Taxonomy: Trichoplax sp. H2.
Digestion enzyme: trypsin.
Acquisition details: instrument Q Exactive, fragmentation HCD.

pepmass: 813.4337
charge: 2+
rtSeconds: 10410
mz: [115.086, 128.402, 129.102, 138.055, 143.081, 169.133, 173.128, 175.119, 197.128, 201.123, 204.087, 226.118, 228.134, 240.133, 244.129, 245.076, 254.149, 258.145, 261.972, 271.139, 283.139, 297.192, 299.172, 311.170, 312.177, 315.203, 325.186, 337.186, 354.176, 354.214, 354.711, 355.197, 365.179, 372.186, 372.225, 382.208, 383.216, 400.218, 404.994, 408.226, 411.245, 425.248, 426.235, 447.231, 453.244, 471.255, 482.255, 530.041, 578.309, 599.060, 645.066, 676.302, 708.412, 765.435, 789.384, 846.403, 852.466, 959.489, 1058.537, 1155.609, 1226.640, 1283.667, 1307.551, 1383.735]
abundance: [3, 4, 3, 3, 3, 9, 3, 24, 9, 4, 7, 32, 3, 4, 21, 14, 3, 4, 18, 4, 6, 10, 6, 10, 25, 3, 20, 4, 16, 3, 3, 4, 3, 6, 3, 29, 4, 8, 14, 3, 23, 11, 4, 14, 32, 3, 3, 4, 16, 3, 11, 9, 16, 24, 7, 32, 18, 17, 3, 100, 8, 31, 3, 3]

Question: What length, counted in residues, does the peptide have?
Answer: 18 residues.

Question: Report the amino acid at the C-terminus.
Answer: Arginine, written R.

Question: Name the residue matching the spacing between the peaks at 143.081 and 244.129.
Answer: Gap: 101.048 | Match: threonine (T) | Residue mass: 101.048

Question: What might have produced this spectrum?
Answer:
1. AATVGAPVIGLNDSGGAR - almost certain

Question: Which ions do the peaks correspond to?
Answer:
mz,ion
115.086,a2+
143.081,b2+
169.133,internal PV-CO
173.128,internal TV-CO
175.119,y1+
197.128,internal PV
201.123,internal TV
226.118,b3-H2O+
228.134,internal LN
240.133,internal TVG-H2O
244.129,b3+
258.145,internal TVG
325.186,b4-H2O+
372.225,a5+
382.208,b5-H2O+
400.218,b5+
447.231,y5+
453.244,b6-H2O+
471.255,b6+
578.309,y12++
676.302,y7+
789.384,y8+
846.403,y9+
959.489,y10+
1155.609,y12+
1226.640,y13+
1283.667,y14+

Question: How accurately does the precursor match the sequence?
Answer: -0.3 ppm, based on a calculated m/z of 813.4339.

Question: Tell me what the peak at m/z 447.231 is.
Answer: m/z 447.231: y5+, the last 5 residues (SGGAR), charge 1+.

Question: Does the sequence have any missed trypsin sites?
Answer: Zero.